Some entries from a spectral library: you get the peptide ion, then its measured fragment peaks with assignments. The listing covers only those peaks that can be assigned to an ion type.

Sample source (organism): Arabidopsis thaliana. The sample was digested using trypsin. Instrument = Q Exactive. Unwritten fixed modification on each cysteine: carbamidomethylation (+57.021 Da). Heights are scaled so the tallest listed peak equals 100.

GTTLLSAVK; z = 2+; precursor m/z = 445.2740
129.103 = 49 (y1-18)
130.087 = 40 (y1-17)
131.082 = 27 (a2)
147.114 = 62 (y1)
159.077 = 25 (b2)
242.115 = 29 (b3-18)
246.182 = 12 (y2)
317.221 = 13 (y3)
355.200 = 19 (b4-18)
371.233 = 8 (LSAV internal)
404.251 = 52 (y4)
517.341 = 100 (y5)
630.419 = 52 (y6)
731.470 = 47 (y7)
Reliability: secure

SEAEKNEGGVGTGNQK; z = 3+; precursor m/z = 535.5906
129.103 = 57 (y1-18)
130.088 = 4 (y1-17)
147.114 = 15 (y1)
159.078 = 4 (GT internal)
189.088 = 69 (a2)
201.086 = 4 (EA internal)
217.083 = 50 (b2)
244.093 = 4 (NE internal)
258.146 = 12 (y2-17)
288.118 = 5 (b3)
293.652 = 6 (y6-18^2+)
372.189 = 5 (y3-17)
429.208 = 4 (y4-17)
446.239 = 32 (y4)
547.284 = 19 (y5)
586.295 = 19 (y6-18)
587.285 = 12 (y6-17)
604.308 = 100 (y6)
641.286 = 4 (b6-18)
659.308 = 4 (b6)
685.840 = 4 (y14-18^2+)
686.320 = 14 (y14-17^2+)
694.847 = 6 (y14^2+)
703.370 = 5 (y7)
760.399 = 6 (y8)
817.417 = 20 (y9)
902.387 = 20 (b9)
946.461 = 4 (y10)
1060.498 = 16 (y11)
Reliability: secure

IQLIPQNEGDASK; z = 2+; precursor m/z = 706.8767
129.103 = 24 (y1-18)
130.087 = 7 (y1-17)
147.114 = 11 (y1)
159.077 = 4 (AS internal)
214.156 = 4 (a2)
225.125 = 9 (b2-17)
226.120 = 6 (PQ internal)
234.148 = 3 (y2)
242.151 = 92 (b2)
355.236 = 70 (b3)
469.207 = 4 (PQNE internal)
473.222 = 8 (y9^2+)
477.236 = 6 (y5)
641.253 = 8 (PQNEGD internal)
720.320 = 10 (y7)
927.420 = 6 (y9-18)
928.416 = 7 (y9-17)
945.432 = 100 (y9)
1058.513 = 9 (y10)
1171.600 = 10 (y11)
Reliability: secure

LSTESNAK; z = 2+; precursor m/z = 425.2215
129.103 = 100 (y1-18)
130.087 = 21 (y1-17)
147.114 = 34 (y1)
173.130 = 40 (a2)
183.114 = 4 (b2-18)
200.141 = 24 (y2-18)
201.125 = 16 (b2)
218.150 = 9 (y2)
315.168 = 5 (y3-17)
316.158 = 4 (y6-18^2+)
332.194 = 6 (y3)
360.166 = 4 (y7-17^2+)
402.204 = 3 (y4-17)
419.227 = 32 (y4)
548.272 = 15 (y5)
649.318 = 42 (y6)
736.351 = 59 (y7)
Reliability: secure

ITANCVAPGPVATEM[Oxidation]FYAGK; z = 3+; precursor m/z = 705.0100
120.082 = 99 (immonium F)
129.103 = 83 (y1-18)
130.087 = 34 (y1-17)
133.043 = 12 (immonium C(cam))
136.076 = 100 (immonium Y)
147.113 = 44 (y1)
187.146 = 37 (a2)
197.130 = 44 (b2-18)
204.136 = 45 (y2)
215.140 = 26 (b2)
275.174 = 35 (y3)
351.204 = 12 (PGPV internal)
422.239 = 22 (PGPVA internal)
438.234 = 28 (y4)
585.302 = 24 (y5)
713.336 = 27 (b7-17)
730.354 = 21 (b7)
732.339 = 29 (y6)
861.390 = 32 (y7)
884.434 = 50 (b9)
898.427 = 22 (y8-64)
962.433 = 42 (y8)
963.474 = 46 (b10-18)
1033.466 = 44 (y9)
Reliability: secure

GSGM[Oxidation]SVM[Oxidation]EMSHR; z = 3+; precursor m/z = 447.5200
127.051 = 30 (b2-18)
145.062 = 37 (b2)
175.120 = 89 (y1)
184.073 = 22 (b3-18)
312.182 = 27 (y2)
371.669 = 23 (y6-64^2+)
399.212 = 100 (y3)
403.669 = 29 (y6^2+)
453.207 = 19 (y7^2+)
496.722 = 16 (y8^2+)
530.254 = 63 (y4)
659.298 = 71 (y5)
742.333 = 59 (y6-64)
806.332 = 38 (y6)
928.434 = 20 (y8-64)
Reliability: secure